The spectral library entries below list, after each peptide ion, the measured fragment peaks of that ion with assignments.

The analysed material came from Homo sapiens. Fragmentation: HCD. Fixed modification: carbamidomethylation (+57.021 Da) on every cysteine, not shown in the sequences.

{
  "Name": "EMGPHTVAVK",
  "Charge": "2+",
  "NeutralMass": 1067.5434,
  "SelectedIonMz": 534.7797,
  "mz": [84.04, 84.08, 86.10, 101.07, 102.06, 110.00, 110.07, 113.33, 129.10, 130.09, 133.13, 147.11, 150.92, 151.14, 155.08, 167.08, 171.11, 175.07, 185.09, 201.12, 217.08, 233.10, 241.08, 243.08, 246.18, 248.19, 261.09, 273.18, 315.22, 317.22, 325.62, 327.70, 334.62, 338.14, 353.67, 376.23, 387.22, 404.74, 416.28, 454.83, 470.26, 482.27, 506.21, 517.33, 525.77, 544.34, 545.35, 590.25, 595.35, 635.26, 654.39, 662.36, 706.34, 716.32, 733.95, 734.07, 734.32, 751.44, 752.33, 805.37, 808.46, 809.45, 823.38, 904.43, 922.44, 1091.92, 1104.02],
  "int": [8, 35, 16, 7, 15, 4, 24, 4, 53, 54, 6, 96, 3, 4, 4, 7, 4, 4, 25, 5, 5, 32, 4, 14, 15, 7, 4, 4, 4, 9, 5, 5, 4, 3, 5, 18, 6, 46, 5, 4, 20, 6, 8, 15, 100, 5, 22, 4, 6, 17, 4, 6, 4, 7, 9, 6, 20, 8, 6, 52, 32, 5, 30, 19, 7, 5, 5],
  "ann": ["Imm-E-H2O", "Imm-K-NH3", "", "", "a1", "", "Imm-H", "", "y1-H2O", "y1-NH3", "", "y1", "", "", "int(GP)", "", "int(VA)", "", "", "int(TV)", "", "a2", "", "b2-H2O", "y2", "", "b2", "", "", "y3", "", "y6++", "", "", "", "y7++", "", "y8++", "y4", "", "y9++", "", "", "y5", "p-H2O++", "", "", "", "", "b6-H2O", "y6", "", "", "", "", "", "b7-H2O", "y7", "b7", "b8-H2O", "y8", "", "b8", "b9-H2O", "b9", "", ""]
}
Assignment confidence: 99%

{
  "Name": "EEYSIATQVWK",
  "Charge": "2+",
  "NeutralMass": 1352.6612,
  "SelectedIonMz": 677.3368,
  "mz": [101.07, 102.06, 110.07, 119.05, 120.08, 129.07, 129.10, 130.09, 133.13, 136.08, 145.06, 147.11, 151.14, 155.08, 159.08, 159.09, 167.08, 169.10, 169.13, 171.11, 173.06, 173.13, 181.14, 185.09, 186.12, 187.07, 189.09, 195.08, 197.13, 199.11, 200.14, 201.12, 213.09, 214.12, 223.11, 228.13, 230.11, 231.10, 233.09, 241.08, 242.15, 243.74, 251.10, 259.09, 265.12, 267.13, 272.16, 275.10, 283.14, 301.15, 312.16, 313.19, 316.17, 329.18, 333.19, 343.16, 346.18, 362.13, 364.19, 365.19, 372.22, 376.15, 400.22, 404.15, 422.16, 427.18, 432.26, 463.18, 464.26, 473.17, 473.23, 483.25, 491.18, 543.29, 558.25, 560.32, 582.32, 586.25, 600.33, 661.37, 668.37, 694.40, 695.41, 714.40, 732.40, 750.39, 752.39, 767.43, 768.45, 825.45, 826.44, 827.45, 845.49, 895.48, 896.48, 897.47, 914.50, 932.52, 1008.57, 1095.58],
  "int": [7, 17, 9, 2, 7, 3, 7, 9, 7, 100, 2, 13, 3, 2, 2, 7, 5, 3, 4, 5, 8, 12, 2, 2, 13, 3, 2, 10, 2, 19, 2, 7, 15, 25, 18, 2, 7, 42, 20, 28, 2, 2, 11, 46, 2, 7, 2, 2, 5, 12, 2, 10, 3, 5, 39, 11, 5, 2, 31, 41, 3, 6, 15, 9, 3, 2, 14, 5, 3, 34, 2, 2, 17, 3, 3, 9, 5, 2, 5, 32, 2, 2, 3, 9, 82, 5, 3, 2, 2, 2, 2, 3, 29, 2, 3, 7, 2, 45, 2, 30],
  "ann": ["Imm-Q", "a1", "", "", "", "", "y1-H2O", "y1-NH3", "", "Imm-Y", "", "y1", "", "", "", "Imm-W", "", "", "", "", "", "int(SI-CO)", "", "", "", "", "", "", "", "", "int(QV-CO)", "int(SI)", "", "", "int(YS-CO)", "int(QV)", "int(TQ)", "a2", "int(YS-H2O)", "b2-H2O", "", "", "int(YS)", "b2", "", "", "int(SIA)", "", "int(ATQ-H2O)", "int(ATQ)", "", "", "y2-NH3", "int(TQV)", "y2", "", "int(YSI-H2O)", "", "int(YSI)", "", "", "", "int(ATQV)", "b3-H2O", "b3", "", "y3", "", "", "", "", "", "b4-H2O", "y4-NH3", "", "y4", "", "", "", "y5", "", "", "", "y6-H2O", "y6", "", "", "", "", "", "", "", "y7", "", "", "", "", "y8", "", "y9"]
}
Assignment confidence: 99%

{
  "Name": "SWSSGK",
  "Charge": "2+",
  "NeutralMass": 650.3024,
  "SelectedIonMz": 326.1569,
  "mz": [115.05, 129.07, 129.10, 130.07, 130.09, 132.08, 147.11, 157.06, 159.09, 169.06, 170.06, 172.06, 174.99, 180.10, 181.06, 183.09, 185.06, 186.12, 187.09, 187.11, 197.13, 199.07, 200.06, 201.10, 204.13, 212.14, 214.08, 215.14, 217.08, 227.64, 229.10, 230.15, 244.10, 245.08, 246.12, 251.00, 255.63, 258.62, 261.13, 267.63, 273.16, 274.12, 274.63, 276.14, 276.64, 277.12, 278.63, 282.64, 283.14, 284.01, 285.15, 287.14, 287.63, 291.17, 294.15, 308.15, 308.64, 317.15, 323.13, 342.18, 343.16, 343.24, 358.16, 360.19, 372.16, 378.20, 388.19, 407.23, 454.27, 472.28, 482.26, 504.24, 518.27, 536.28, 546.26, 564.28],
  "int": [17, 2, 23, 11, 10, 24, 20, 4, 6, 3, 4, 2, 6, 15, 20, 2, 2, 7, 30, 2, 6, 11, 3, 1, 25, 3, 2, 2, 53, 10, 4, 8, 3, 20, 61, 1, 3, 2, 8, 5, 2, 20, 2, 5, 5, 3, 4, 1, 1, 2, 3, 2, 2, 16, 28, 4, 5, 1, 3, 2, 2, 19, 1, 6, 1, 100, 3, 47, 5, 3, 3, 3, 7, 5, 4, 10],
  "ann": ["", "", "y1-H2O", "", "y1-NH3", "", "y1", "", "Imm-W", "", "", "", "", "", "", "", "", "y2-H2O", "", "y2-NH3", "", "", "", "", "y2", "", "", "", "", "", "", "", "", "", "a2", "", "", "", "", "", "y3-H2O", "b2", "", "", "", "", "", "y5++", "", "", "", "", "", "y3", "", "", "", "p-H2O++", "", "", "", "", "", "y4-H2O", "", "y4", "", "", "", "", "", "", "", "", "", "y5"]
}
Assignment confidence: 90%

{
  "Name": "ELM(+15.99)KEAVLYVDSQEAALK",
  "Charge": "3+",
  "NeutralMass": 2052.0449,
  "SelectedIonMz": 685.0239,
  "mz": [119.05, 120.08, 129.10, 130.09, 136.07, 136.08, 147.11, 171.15, 185.17, 187.11, 199.18, 201.09, 215.10, 215.14, 216.10, 225.04, 235.14, 243.13, 249.16, 260.20, 263.14, 272.12, 277.16, 284.01, 297.03, 315.04, 331.23, 350.98, 352.98, 354.98, 355.07, 359.03, 371.00, 372.16, 378.17, 390.17, 402.27, 409.21, 428.25, 429.09, 430.09, 456.75, 465.76, 496.99, 515.05, 531.21, 531.32, 541.34, 547.28, 575.29, 584.24, 588.31, 600.30, 602.24, 629.30, 642.35, 659.37, 677.40, 688.37, 690.35, 700.33, 701.32, 704.41, 708.35, 715.32, 716.34, 718.34, 746.41, 753.42, 760.40, 771.41, 777.41, 778.39, 799.40, 813.42, 814.41, 817.41, 831.44, 843.42, 851.44, 861.43, 866.50, 867.49, 884.48, 912.50, 913.49, 930.50, 935.48, 943.51, 960.50, 962.50, 976.47, 980.49, 1029.57, 1075.55, 1093.56, 1106.55, 1123.57, 1236.66, 1804.84],
  "int": [2, 2, 10, 8, 2, 68, 11, 2, 2, 3, 2, 2, 5, 6, 3, 2, 17, 2, 11, 10, 7, 2, 6, 9, 2, 3, 10, 19, 15, 16, 3, 6, 2, 12, 3, 5, 15, 2, 5, 2, 5, 2, 3, 3, 5, 2, 13, 7, 3, 2, 2, 2, 2, 9, 6, 3, 9, 3, 8, 2, 11, 6, 2, 3, 2, 2, 11, 36, 3, 2, 2, 2, 2, 23, 2, 2, 28, 2, 8, 2, 100, 5, 3, 3, 18, 10, 28, 2, 2, 51, 8, 2, 3, 5, 7, 15, 2, 24, 2, 2],
  "ann": ["", "", "y1-H2O", "y1-NH3", "", "Imm-Y", "y1", "", "", "int(VD-CO)", "", "int(EA)", "int(VD)", "a2", "int(SQ)", "", "int(YV-CO)", "b2", "int(LY-CO)", "y2", "int(YV)", "int(EAA)", "int(LY)", "", "", "", "y3", "", "", "", "", "", "", "b3-H2O", "int(YVD)", "b3", "y4", "b7++", "int(KEAV)", "", "", "b8-H2O++", "b8++", "", "", "", "y5", "", "b9++", "", "", "b10-NH3++", "", "", "b5-H2O", "y6-NH3", "y6", "", "", "a6", "b6-H2O", "b6-NH3", "", "", "", "", "b6", "y7", "b7-CH4SO", "", "", "", "", "b7-H2O", "", "", "b7", "", "y8-H2O", "", "y8", "b8-CH4SO", "", "", "b8-H2O", "", "b8", "", "", "y9", "", "", "", "", "b9-H2O", "b9", "", "y10", "y11", ""]
}
Assignment confidence: 99%

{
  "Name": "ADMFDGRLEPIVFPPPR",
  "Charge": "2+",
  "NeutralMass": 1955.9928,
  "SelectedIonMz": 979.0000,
  "mz": [110.07, 115.09, 120.08, 129.10, 136.08, 141.10, 147.11, 159.09, 169.13, 175.12, 183.15, 186.09, 187.07, 197.13, 209.10, 211.14, 219.15, 272.17, 298.47, 308.17, 309.19, 310.21, 316.11, 318.11, 352.20, 369.22, 397.22, 416.11, 449.25, 456.25, 466.28, 499.35, 547.18, 613.34, 628.36, 689.40, 692.36, 742.33, 763.39, 793.32, 810.44, 885.97, 922.55, 970.00, 971.47, 973.50, 1000.94, 1035.46, 1051.59, 1052.58, 1086.60, 1164.68, 1165.70, 1385.74, 1386.76, 1445.45, 1463.71, 1491.73],
  "int": [2, 1, 7, 5, 3, 1, 1, 5, 2, 7, 1, 1, 1, 2, 2, 1, 1, 2, 1, 3, 2, 2, 1, 1, 5, 5, 1, 1, 10, 1, 21, 1, 2, 3, 2, 66, 8, 2, 2, 3, 10, 100, 23, 8, 2, 2, 2, 8, 5, 3, 6, 8, 2, 8, 4, 2, 5, 14],
  "ann": ["", "", "Imm-F", "", "", "", "", "", "", "y1", "int(PI-CO)", "", "b2", "", "", "int(PI)", "", "y2", "", "", "", "int(PIV)", "", "b3", "y3-NH3", "y3", "", "", "y4-NH3", "int(GRLE)", "y4", "", "", "y5", "", "y12++", "", "", "", "b7", "", "y15++", "y8", "p-H2O++", "", "", "", "b9", "y9", "", "", "y10", "", "", "", "", "", "b13"]
}
Assignment confidence: 99%